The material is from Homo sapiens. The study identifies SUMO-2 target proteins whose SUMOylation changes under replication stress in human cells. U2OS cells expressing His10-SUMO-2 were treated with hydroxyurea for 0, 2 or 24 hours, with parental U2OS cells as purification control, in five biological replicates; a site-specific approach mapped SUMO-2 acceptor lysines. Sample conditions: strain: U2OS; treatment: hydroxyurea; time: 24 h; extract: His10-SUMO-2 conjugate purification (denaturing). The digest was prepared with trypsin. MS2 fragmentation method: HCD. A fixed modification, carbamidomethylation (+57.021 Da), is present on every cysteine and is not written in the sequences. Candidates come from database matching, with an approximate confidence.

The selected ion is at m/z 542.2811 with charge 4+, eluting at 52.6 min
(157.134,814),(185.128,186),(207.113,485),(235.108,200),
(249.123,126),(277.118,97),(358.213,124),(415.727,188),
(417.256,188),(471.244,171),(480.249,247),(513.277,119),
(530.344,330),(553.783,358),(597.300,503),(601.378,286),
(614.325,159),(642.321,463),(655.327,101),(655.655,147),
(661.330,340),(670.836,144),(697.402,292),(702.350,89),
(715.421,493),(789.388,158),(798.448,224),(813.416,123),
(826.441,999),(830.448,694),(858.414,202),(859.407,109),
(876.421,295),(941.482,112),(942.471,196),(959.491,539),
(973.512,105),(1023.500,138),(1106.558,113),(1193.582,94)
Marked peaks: 417.256 (y4) | 530.344 (y5 +I) | 601.378 (y6 +A) | 715.421 (y7 +N) | 358.213 (y7^2) | 830.448 (y8 +D) | 415.727 (y8^2) | 959.491 (y9 +E) | 480.249 (y9^2) | 1106.558 (y10 +F) | 553.783 (y10^2) | 1193.582 (y11 +S) | 597.300 (y11^2) | 670.836 (y12^2 +F) | 661.330 (y17^3) | 185.128 (b2 +AI) | 697.402 (b6) | 826.441 (b7 +E) | 973.512 (b8 +F) | 813.416 (y8-NH3) | 941.482 (y9-H2O) | 942.471 (y9-NH3) | 471.244 (y9-H2O^2) | 157.134 (a2) | 798.448 (a7) | 207.113 (int(FS-CO)) | 235.108 (int(FS)) | 249.123 (int(EF-CO)) | 277.118 (int(EF)) | 513.277 (int(IREN))
Best candidate: AIIRENEFSFEDNAIRGGK, 0.99
PTMs: none; Theoretical neutral mass: 2165.0865 Da; Matched intensity: 83%; Bonds covered: 11 of 18; Source protein: Chromodomain-helicase-DNA-binding protein 4 (CHD4, Q14839); Residues: 814-832; Taxon: Homo sapiens; Order not shown by the fragments: A1-I2, I3-N6, R16-K19